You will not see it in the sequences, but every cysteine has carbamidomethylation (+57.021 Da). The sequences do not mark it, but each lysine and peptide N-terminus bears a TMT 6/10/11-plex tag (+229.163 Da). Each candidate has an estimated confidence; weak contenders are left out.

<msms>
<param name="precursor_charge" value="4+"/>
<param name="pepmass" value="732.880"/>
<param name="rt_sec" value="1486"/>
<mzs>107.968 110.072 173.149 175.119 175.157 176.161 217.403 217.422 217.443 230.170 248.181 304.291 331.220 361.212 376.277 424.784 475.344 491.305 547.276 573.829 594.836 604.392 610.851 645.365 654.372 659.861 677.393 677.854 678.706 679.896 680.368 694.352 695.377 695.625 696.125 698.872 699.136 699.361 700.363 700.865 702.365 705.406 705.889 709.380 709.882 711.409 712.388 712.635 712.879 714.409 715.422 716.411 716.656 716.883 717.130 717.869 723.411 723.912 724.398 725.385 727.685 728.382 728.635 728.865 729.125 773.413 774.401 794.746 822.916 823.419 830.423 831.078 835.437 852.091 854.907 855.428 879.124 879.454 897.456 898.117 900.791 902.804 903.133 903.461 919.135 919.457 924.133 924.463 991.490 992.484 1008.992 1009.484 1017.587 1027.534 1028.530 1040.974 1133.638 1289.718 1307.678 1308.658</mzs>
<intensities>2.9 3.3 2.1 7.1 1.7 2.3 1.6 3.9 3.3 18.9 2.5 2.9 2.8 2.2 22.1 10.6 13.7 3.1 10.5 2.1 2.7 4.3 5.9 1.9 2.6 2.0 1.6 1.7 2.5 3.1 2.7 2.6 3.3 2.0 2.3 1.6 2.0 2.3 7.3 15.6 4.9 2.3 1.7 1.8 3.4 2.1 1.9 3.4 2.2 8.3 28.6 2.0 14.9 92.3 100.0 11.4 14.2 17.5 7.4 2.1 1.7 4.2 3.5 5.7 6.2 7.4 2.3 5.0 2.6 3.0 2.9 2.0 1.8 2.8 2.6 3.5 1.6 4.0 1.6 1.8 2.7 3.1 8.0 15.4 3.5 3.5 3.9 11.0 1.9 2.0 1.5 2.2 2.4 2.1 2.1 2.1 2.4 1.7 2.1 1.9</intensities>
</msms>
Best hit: MADFHKEEM[+15.9949]DEQDKDK, probability 90%
PTMs: oxidation on M9; Theoretical neutral mass: 2927.4816 Da; Cleavages seen: 8 of 15; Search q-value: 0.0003; Measured neutral mass: 2927.491 Da; Order not shown by the fragments: A2-D3, H5-K6, E7-D10, E11-D13
Identified fragments:
* 110.072 = imm H
* 230.170 = whole tag
* 361.212 = b(1)
* 376.277 = y(1)
* 424.784 = y(3)²⁺
* 491.305 = y(2)
* 547.276 = b(3)
* 594.836 = b(6)²⁺
* 610.851 = y(6)²⁺
* 694.352 = b(4)
* 716.883 = parent-CH4SO⁴⁺
* 717.130 = parent-CH4SO⁴⁺ 13C
* 728.382 = parent-H2O⁴⁺
* 728.635 = parent-H2O⁴⁺ 13C
* 794.746 = y(13)³⁺
* 854.907 = b(10)²⁺
* 1040.974 = b(13)²⁺

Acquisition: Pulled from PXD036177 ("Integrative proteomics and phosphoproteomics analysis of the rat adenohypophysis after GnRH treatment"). The sample comes from Rattus norvegicus. Sample conditions: material: adenohypophysis; multiplexed conditions: negative control and GnRH (gonadorelin) treated. Enzyme: trypsin. The instrument was Q Exactive HF, and the fragmentation method was HCD.